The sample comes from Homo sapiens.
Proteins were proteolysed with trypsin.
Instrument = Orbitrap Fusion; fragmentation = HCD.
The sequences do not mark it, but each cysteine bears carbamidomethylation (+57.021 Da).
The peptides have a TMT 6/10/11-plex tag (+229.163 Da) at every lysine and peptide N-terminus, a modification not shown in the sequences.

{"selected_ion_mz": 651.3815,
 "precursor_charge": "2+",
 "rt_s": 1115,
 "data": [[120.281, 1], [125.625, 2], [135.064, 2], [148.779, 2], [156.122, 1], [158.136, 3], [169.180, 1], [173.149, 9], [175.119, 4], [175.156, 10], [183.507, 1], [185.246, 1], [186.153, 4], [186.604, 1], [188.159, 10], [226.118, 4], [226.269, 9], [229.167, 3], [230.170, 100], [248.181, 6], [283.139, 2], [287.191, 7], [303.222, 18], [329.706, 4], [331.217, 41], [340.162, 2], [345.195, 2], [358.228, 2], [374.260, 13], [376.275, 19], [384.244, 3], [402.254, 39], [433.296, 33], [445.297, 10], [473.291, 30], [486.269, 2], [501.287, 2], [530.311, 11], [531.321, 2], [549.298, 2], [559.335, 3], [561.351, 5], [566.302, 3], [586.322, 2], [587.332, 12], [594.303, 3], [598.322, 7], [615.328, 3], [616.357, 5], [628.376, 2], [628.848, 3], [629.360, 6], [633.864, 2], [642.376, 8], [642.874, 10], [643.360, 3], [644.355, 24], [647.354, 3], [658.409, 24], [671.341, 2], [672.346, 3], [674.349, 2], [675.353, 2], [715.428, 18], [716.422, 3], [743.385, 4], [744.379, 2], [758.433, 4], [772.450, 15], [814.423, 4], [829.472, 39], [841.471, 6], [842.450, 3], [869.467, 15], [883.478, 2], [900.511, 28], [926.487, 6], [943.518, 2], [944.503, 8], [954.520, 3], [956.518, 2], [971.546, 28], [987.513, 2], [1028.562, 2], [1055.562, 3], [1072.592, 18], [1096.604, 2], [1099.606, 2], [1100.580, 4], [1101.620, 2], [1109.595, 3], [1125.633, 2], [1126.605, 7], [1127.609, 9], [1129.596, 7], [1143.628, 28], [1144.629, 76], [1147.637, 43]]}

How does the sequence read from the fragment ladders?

Precursor m/z 651.3815, charge 2+, neutral mass 1300.748 Da.

The y-ion series, read from the C-terminus, with a start of 19.018 (water plus a proton):
y1 376.275: +357.257 = K(+229.16)
y2 433.296: +57.021 = G
y3 561.351: +128.055 = Q
y4 658.409: +97.058 = P
y5 715.428: +57.019 = G
y6 772.450: +57.022 = G
y7 829.472: +57.022 = G
y8 900.511: +71.039 = A
y9 971.546: +71.035 = A
Last y ion to MH+: 330.21 = T with the terminal +229.16

The b series goes from the N-terminus, and its starting value is a proton (1.007):
b1 331.217: +330.210 = T with the terminal +229.16
b2 402.254: +71.037 = A
b3 473.291: +71.037 = A
b4 530.311: +57.020 = G
b5 587.332: +57.021 = G
b6 644.355: +57.023 = G
b8 869.467: +225.112 = a gap that could be P + Q
b9 926.487: +57.020 = G
Step from the last b ion to MH+ less water: 357.26 = K(+229.16)

Peptide matched to the spectrum: TAAGGGPQGK, computed mass 1300.750 Da.

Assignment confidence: confident
Annotation:
376.275  y1
433.296  y2
561.351  y3
658.409  y4
715.428  y5
772.450  y6
829.472  y7
900.511  y8
971.546  y9
331.217  b1
402.254  b2
473.291  b3
530.311  b4
587.332  b5
644.355  b6
869.467  b8
926.487  b9
883.478  y8-NH3
954.520  y9-NH3
384.244  b2-H2O
303.222  a1
374.260  a2
445.297  a3
559.335  a5
616.357  a6
841.471  a8
642.376  precursor-H2O++
642.874  precursor-NH3++
226.118  internal-PQ
283.139  internal-GPQ
340.162  internal-GGPQ
230.170  tag ion